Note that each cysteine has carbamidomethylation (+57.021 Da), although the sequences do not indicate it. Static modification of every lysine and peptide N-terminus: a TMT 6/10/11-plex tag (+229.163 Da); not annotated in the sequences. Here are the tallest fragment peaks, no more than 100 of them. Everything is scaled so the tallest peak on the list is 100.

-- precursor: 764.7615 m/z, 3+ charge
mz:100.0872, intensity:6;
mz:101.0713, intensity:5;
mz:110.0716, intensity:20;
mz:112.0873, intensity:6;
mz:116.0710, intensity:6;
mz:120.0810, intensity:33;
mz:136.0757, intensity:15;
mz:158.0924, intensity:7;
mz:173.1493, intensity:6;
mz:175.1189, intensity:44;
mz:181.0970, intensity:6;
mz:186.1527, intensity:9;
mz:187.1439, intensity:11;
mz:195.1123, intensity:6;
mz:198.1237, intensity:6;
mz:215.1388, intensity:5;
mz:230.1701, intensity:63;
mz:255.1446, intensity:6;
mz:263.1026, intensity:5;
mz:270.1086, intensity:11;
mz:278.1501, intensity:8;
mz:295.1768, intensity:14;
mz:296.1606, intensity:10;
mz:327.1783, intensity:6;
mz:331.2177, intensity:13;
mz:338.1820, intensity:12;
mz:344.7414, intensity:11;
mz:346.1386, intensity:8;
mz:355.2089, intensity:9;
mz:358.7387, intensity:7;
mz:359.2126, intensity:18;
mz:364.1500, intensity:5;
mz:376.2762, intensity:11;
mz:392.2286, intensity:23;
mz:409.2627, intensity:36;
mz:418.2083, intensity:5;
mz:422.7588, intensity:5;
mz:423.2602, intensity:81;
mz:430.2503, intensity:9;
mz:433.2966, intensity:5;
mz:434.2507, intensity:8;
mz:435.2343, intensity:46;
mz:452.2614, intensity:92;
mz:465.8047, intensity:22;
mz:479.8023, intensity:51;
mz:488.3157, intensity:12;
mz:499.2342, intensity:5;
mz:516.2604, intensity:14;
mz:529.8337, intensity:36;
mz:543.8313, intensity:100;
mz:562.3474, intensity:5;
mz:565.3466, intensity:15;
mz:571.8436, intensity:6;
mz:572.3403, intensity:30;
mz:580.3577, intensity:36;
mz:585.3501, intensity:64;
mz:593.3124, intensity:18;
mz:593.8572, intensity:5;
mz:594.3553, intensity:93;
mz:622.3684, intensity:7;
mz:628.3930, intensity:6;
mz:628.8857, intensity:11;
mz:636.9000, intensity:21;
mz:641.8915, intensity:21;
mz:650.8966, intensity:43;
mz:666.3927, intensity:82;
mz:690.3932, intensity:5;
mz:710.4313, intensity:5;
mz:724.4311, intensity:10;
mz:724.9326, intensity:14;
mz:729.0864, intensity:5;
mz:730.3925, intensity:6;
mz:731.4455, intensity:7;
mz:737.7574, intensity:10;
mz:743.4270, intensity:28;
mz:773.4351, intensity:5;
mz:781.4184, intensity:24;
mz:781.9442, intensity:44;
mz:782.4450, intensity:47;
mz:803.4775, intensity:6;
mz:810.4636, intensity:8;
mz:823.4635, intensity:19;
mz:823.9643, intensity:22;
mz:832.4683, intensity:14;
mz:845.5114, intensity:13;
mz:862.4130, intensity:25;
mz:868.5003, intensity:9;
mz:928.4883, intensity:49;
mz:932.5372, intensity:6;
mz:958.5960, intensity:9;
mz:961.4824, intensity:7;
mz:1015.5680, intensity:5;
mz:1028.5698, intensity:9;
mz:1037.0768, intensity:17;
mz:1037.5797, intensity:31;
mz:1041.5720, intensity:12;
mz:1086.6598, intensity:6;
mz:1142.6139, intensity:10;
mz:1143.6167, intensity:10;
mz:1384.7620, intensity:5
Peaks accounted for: y1 +R (175.12), y4 +PPM[+15.9949] (516.26), y6 +TL (730.39), b1 +E (359.21), b2++ +K (358.74), b3 +E (845.51), b3++ (423.26), b4 +L (958.60), b4++ (479.80), b5 +Q (1086.66), b5++ (543.83), b6++ +T (594.36), b7++ +I (650.90), b8++ +F (724.43), b9++ +D (781.94), b10++ +T (832.47), y1-NH3 (158.09), y3-CH4SO (355.21), y4-CH4SO (452.26), y4-NH3 (499.23), y5-CH4SO (565.35), y6-CH4SO (666.39), y7-CH4SO (781.42), y8-CH4SO (928.49), y9-CH4SO (1041.57), y10-CH4SO (1142.61), b6-H2O++ (585.35), b7-H2O++ (641.89), b9-NH3++ (773.44), b10-H2O++ (823.46), a1 (331.22), prec-CH4SO+++ (743.43), internal FDT-H2O (346.14), internal FDT (364.15), imm(Q) (101.07), imm(R-NH3) (112.09), imm(F) (120.08), cleaved tag (230.17), b8++ isotope (724.93), b9++ isotope (782.45), b10-H2O++ isotope (823.96), y10-CH4SO isotope (1143.62)
First choice: EKELQTIFDTLPPM[+15.9949]R
Conf.: very high, 99%
Other contenders: none
Molecular formula: C97[13C]8H172N22[15N]2O30S; Precursor error: +1.1 ppm; Bonds covered: 12 of 14; From protein: Dystrophin (Dmd, P11531); Protein positions: 931-945; Order not shown by the fragments: P12-M14

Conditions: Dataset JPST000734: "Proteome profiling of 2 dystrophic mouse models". Organism of origin: Mus musculus. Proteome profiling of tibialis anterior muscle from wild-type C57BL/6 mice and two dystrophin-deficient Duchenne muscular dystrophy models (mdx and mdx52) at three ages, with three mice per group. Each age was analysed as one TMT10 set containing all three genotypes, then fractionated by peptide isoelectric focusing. The sample: strain: C57BL/6 background; material: tibialis anterior muscle; health: mixed: healthy and Duchenne muscular dystrophy models; multiplexed genotypes: wild type, mdx, mdx52 (3 mice each); fraction: IEF fraction 55. The enzyme used for digestion was trypsin. The measurements used Q Exactive as the mass spectrometer and HCD for fragmentation.